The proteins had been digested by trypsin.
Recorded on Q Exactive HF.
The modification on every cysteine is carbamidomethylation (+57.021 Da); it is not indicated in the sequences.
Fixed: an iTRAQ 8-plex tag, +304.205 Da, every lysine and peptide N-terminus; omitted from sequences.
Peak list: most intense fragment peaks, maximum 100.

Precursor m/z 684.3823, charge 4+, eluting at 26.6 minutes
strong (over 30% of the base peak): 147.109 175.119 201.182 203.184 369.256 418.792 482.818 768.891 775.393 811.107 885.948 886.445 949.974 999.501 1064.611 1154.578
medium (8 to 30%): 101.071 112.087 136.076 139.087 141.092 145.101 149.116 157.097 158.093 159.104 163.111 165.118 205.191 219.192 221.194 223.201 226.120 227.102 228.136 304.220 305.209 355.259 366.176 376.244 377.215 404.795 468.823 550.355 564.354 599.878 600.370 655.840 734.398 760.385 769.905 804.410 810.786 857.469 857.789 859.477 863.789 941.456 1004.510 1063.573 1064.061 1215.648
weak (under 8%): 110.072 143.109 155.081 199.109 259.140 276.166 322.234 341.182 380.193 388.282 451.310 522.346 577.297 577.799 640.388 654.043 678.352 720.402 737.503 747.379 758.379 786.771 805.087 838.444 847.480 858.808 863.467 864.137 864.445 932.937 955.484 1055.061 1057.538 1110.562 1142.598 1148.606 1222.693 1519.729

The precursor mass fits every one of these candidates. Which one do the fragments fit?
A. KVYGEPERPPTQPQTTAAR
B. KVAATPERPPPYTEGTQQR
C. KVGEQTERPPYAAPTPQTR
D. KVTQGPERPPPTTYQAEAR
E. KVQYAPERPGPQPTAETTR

Option E, KVQYAPERPGPQPTAETTR.

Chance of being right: 99%
Matched peaks:
175.12 → y1
276.17 → y2
377.22 → y3
577.30 → y5
678.35 → y6
775.39 → y7
1057.54 → y10
1154.58 → y11
577.80 → y11²⁺
655.84 → y12²⁺
768.89 → y14²⁺
804.41 → y15²⁺
885.95 → y16²⁺
949.97 → y17²⁺
999.50 → y18²⁺
737.50 → b1
369.26 → b1²⁺
418.79 → b2²⁺
482.82 → b3²⁺
564.35 → b4²⁺
599.88 → b5²⁺
654.04 → b12³⁺
786.77 → b16³⁺
158.09 → y1-NH3
259.14 → y2-NH3
758.38 → y7-NH3
1519.73 → y14-NH3
760.39 → y14-NH3²⁺
941.46 → y17-NH3²⁺
155.08 → internal PG
199.11 → internal PT
226.12 → internal PQ
227.10 → internal PE
228.14 → internal VQ
380.19 → internal PGPQ
101.07 → Imm-Q
112.09 → Imm-R-NH3
136.08 → Imm-Y
886.45 → y16²⁺ M+1